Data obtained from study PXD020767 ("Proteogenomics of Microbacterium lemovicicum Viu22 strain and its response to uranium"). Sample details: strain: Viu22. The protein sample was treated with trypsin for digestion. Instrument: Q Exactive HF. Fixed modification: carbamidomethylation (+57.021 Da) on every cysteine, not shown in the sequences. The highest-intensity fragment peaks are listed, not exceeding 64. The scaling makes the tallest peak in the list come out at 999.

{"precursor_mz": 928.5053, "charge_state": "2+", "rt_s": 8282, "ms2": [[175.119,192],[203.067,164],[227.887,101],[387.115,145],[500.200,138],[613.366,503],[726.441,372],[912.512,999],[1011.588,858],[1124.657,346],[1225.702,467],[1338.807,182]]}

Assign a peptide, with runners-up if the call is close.
1. SDDSLLTLVGEIPELVR (prob. 99%)

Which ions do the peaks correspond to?
175.119 y1, 613.366 y5, 726.441 y6, 912.512 y8, 1011.588 y9, 1124.657 y10, 1225.702 y11, 1338.807 y12, 203.067 b2, 387.115 b4-18, 500.200 b5-18

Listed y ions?
y1, y5, y6, y8, y9, y10, y11 and y12.

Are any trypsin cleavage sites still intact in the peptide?
No.